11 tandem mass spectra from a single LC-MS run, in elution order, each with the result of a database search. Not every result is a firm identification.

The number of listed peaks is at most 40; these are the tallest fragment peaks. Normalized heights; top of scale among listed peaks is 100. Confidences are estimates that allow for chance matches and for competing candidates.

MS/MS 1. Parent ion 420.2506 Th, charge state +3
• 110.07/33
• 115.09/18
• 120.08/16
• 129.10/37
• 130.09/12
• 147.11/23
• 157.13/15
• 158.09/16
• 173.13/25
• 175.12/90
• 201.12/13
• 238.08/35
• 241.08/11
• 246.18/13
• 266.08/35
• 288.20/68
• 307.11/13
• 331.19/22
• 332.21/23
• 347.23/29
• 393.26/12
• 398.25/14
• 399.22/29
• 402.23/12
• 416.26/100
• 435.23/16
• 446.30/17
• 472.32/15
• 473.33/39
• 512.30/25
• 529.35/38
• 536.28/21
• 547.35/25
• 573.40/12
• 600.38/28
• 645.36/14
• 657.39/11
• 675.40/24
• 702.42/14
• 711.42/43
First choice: AKLEAAGATVTVK [confident, 99%]
Annotated peaks:
- 147.11: y1
- 246.18: y2
- 347.23: y3
- 446.30: y4
- 547.35: y5
- 675.40: y7
- 129.10: y1-H2O
- 130.09: y1-NH3
- 657.39: y7-H2O

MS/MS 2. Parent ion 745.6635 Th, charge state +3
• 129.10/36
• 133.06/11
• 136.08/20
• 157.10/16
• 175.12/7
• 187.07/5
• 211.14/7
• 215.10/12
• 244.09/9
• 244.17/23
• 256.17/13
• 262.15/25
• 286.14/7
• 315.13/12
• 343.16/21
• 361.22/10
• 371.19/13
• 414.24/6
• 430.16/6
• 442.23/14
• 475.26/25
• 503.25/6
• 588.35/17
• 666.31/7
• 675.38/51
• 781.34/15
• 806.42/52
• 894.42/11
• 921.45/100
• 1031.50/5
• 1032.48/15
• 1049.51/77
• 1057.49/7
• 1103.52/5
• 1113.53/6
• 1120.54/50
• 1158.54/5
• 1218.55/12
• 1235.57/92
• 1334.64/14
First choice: ADQQPDSTAYTYIDYGSDPK [fairly confident, 90%]
Annotated peaks:
- 244.17: y2
- 503.25: y5
- 666.31: y6
- 781.34: y7
- 894.42: y8
- 1057.49: y9
- 1158.54: y10
- 187.07: b2
- 315.13: b3
- 129.10: y1-H2O
- 215.10: y4-NH3^2+
- 136.08: imm(Y)
Probably mixed in: GVVDAQDMSLNVSR (2+, m/z 745.87): b2 157.10, y1 175.12, b3 256.17, y2 262.15, y3 361.22, b4 371.19, b5 442.23, y4 475.26, y5 588.35, y6 675.38, y7 806.42, y8 921.45, y9 1049.51, y10 1120.54, y11 1235.57, y12 1334.64

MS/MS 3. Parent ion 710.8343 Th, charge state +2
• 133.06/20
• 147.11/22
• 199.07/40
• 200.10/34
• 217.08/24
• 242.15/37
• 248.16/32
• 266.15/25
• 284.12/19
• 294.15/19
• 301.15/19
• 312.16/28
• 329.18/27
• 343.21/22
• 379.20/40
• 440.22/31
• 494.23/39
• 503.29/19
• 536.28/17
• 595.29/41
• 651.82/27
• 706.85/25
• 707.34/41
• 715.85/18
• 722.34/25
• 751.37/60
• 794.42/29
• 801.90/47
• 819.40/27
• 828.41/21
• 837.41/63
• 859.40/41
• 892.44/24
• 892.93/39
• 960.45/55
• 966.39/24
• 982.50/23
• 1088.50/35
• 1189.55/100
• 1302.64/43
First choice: IDIIDYDDDPAR [tentative, 60%]
Annotated peaks:
- 343.21: y3
- 966.39: y8

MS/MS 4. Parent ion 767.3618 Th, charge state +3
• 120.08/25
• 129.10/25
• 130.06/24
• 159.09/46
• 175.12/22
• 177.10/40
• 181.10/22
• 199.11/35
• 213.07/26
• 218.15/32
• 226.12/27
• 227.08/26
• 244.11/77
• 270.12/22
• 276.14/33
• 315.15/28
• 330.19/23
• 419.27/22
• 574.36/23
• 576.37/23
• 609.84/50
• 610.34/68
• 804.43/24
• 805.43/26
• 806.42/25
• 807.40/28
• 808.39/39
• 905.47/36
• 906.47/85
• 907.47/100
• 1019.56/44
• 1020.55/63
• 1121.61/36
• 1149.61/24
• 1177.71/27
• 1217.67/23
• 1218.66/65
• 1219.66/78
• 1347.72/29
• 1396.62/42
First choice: GFAATGGGSVVPDEHVEALDEDK [tentative, 60%]
Annotated peaks:
- 1396.62: y12
- 276.14: b3
- 129.10: y1-H2O
- 177.10: a2
- 120.08: imm(F)

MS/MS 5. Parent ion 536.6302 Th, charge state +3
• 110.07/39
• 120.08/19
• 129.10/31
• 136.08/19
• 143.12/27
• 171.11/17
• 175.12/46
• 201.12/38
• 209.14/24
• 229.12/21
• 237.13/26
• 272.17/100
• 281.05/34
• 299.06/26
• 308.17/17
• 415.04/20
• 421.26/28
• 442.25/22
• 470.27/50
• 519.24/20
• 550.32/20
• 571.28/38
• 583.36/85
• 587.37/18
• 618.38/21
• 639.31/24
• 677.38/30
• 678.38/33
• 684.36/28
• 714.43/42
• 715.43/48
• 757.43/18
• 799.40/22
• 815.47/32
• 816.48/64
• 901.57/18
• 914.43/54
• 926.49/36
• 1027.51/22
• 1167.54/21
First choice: LPADNQIVSLVADPR [fairly confident, 90%]
Annotated peaks:
- 175.12: y1
- 272.17: y2
- 757.43: y7
- 639.31: b6
Probably mixed in: KAQAAILDDLEGTHK (3+, m/z 537.29): b5 470.27, y5 571.28, b6 583.36, y6 684.36, y8 914.43, b9 926.49, y9 1027.51

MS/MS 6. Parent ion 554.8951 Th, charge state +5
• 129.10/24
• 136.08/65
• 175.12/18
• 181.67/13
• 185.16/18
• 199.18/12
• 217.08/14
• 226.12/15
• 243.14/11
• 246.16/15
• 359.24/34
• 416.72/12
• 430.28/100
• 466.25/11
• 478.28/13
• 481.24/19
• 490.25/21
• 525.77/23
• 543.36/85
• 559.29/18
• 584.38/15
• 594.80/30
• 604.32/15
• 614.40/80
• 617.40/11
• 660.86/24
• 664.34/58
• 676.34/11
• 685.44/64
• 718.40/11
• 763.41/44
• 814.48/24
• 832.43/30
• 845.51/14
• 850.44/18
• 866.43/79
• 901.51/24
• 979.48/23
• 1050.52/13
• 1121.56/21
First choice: SRKPEVYADAAYVIVNKPATEYTGK [fairly confident, 90%]
Annotated peaks:
- 866.43: y8
- 604.32: y11^2+
- 660.86: y12^2+
- 466.25: b8^2+
- 559.29: b10^2+
- 594.80: b11^2+
- 676.34: b12^2+
- 129.10: y1-H2O
- 136.08: imm(Y)
Probably mixed in: VAHGIGEVSEAALALAR (3+, m/z 555.31): y1 175.12, y2 246.16, y3 359.24, y4 430.28, b5 478.28, y5 543.36, y6 614.40, b7 664.34, y7 685.44, b8 763.41, y8 814.48, b9 850.44, y9 901.51, b10 979.48, b11 1050.52, b12 1121.56

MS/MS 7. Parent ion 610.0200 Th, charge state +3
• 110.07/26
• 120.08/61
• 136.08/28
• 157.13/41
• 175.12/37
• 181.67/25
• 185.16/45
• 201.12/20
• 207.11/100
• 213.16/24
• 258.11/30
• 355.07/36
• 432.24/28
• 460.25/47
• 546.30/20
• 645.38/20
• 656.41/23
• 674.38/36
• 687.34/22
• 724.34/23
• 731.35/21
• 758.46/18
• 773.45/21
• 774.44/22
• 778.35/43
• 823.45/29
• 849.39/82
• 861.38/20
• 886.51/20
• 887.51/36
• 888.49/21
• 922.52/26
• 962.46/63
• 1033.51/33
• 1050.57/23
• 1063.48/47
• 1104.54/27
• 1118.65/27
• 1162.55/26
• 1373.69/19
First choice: AIVESPLPVVGAINGHVR [tentative, 60%]
Annotated peaks:
- 175.12: y1
- 823.45: y8
- 922.52: y9
- 1118.65: y11
- 157.13: a2
- 110.07: imm(H)

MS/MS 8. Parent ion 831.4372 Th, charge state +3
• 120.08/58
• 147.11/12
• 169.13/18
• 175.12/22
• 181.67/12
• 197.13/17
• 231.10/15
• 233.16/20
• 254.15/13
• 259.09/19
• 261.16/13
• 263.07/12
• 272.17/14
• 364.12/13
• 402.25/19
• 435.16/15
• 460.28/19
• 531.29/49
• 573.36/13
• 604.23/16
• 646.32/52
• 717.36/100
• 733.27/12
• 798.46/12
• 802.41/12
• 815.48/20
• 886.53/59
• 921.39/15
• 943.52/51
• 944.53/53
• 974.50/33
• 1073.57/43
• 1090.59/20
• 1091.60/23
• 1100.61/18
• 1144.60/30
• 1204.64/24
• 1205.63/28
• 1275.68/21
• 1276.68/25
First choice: [-17.0265]-QLLPTEHTAVATM[+15.9949]DVAELIEAIK [fairly confident, 90%]
Annotated peaks:
- 147.11: y1
- 460.28: y4
- 573.36: y5
- 886.53: y8
- 1100.61: y10
- 802.41: b7
- 974.50: b9
- 1073.57: b10
- 1144.60: b11
- 798.46: y7-NH3
- 197.13: a2
- 364.12: internal TM[+15.9949]D
- 435.16: internal ATM[+15.9949]D
Probably mixed in: EEFDTELGPVVANFLLADEINR (3+, m/z 831.08): y1 175.12, b2 259.09, y3 402.25, y4 531.29, y5 646.32, y6 717.36, b8 921.39, y8 943.52, y9 1090.59, y10 1204.64, y11 1275.68

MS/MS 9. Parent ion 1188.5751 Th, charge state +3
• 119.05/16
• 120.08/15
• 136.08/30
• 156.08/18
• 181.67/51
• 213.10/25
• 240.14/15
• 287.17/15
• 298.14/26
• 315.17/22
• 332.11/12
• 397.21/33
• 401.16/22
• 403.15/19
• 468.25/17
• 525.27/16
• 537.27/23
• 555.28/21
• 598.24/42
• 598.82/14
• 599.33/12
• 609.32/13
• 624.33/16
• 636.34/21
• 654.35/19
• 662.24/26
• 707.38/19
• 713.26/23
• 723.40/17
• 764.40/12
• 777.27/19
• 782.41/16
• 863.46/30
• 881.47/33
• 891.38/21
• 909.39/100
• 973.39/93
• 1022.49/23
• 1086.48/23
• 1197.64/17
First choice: VGTPAEVAGVVSFLASEDASYISGAVIPVDGGM[+15.9949]GMGH [fairly confident, 85%]
Annotated peaks:
- 156.08: y1
- 213.10: y2
- 401.16: y4
- 662.24: y7
- 777.27: y8
- 973.39: y10
- 1086.48: y11
- 555.28: b6
- 654.35: b7
- 782.41: b9
- 881.47: b10
- 598.24: y7-CH4SO
- 713.26: y8-CH4SO
- 909.39: y10-CH4SO
- 240.14: b3-H2O
- 537.27: b6-H2O
- 636.34: b7-H2O
- 707.38: b8-H2O
- 764.40: b9-H2O
- 863.46: b10-H2O
- 298.14: internal PAE
- 315.17: internal SGAV
- 332.11: internal SED
- 397.21: internal PAEV
- 403.15: internal ASED
- 468.25: internal PAEVA
- 120.08: imm(F)
- 136.08: imm(Y)

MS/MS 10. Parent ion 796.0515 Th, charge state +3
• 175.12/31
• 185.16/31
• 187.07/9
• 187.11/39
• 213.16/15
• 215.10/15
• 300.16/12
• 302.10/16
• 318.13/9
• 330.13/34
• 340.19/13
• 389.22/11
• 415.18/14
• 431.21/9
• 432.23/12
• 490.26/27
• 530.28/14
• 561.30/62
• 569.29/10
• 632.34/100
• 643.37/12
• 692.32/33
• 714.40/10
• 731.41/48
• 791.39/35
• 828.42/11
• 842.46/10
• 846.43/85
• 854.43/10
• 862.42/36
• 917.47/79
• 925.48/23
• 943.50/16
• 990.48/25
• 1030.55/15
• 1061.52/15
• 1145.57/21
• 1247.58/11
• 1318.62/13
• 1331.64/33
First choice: DVDAPLETQVADAAQAVMEAWR [confident, 99%]
Annotated peaks:
- 175.12: y1
- 432.23: y3
- 692.32: y5
- 791.39: y6
- 862.42: y7
- 990.48: y8
- 1061.52: y9
- 1247.58: y11
- 1318.62: y12
- 215.10: b2
- 330.13: b3
- 187.11: a2
- 340.19: internal PLE
- 569.29: internal PLETQ
Probably mixed in: VITTDLAQTLGEDLADVAATVDR (3+, m/z 796.42): b2 213.16, y3 389.22, y4 490.26, b5 530.28, y5 561.30, y6 632.34, b6 643.37, y7 731.41, b8 842.46, y8 846.43, y9 917.47, y10 1030.55, y11 1145.57, y13 1331.64

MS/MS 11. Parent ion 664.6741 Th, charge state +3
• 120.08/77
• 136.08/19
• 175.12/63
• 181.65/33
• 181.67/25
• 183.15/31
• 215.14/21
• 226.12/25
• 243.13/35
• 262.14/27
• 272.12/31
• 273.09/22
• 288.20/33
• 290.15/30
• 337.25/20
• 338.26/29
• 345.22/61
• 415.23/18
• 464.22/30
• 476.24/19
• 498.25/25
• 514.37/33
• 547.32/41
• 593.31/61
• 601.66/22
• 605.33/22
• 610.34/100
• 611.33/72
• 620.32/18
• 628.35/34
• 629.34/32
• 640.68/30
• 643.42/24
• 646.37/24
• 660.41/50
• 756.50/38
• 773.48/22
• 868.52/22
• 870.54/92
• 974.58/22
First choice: LEIADDMTESMLELLLR [fairly confident, 90%]
Annotated peaks:
- 175.12: y1
- 288.20: y2
- 514.37: y4
- 643.42: y5
- 756.50: y6
- 974.58: y8
- 243.13: b2
- 215.14: a2

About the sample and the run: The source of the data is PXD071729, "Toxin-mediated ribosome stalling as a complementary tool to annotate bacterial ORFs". Material from Mycobacterium tuberculosis H37Rv was analysed. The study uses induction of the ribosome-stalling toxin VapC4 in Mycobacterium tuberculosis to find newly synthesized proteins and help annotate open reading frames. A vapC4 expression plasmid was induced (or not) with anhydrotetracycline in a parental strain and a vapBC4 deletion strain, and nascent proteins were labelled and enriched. The enzyme used for digestion was trypsin. Spectrometer: Orbitrap Eclipse.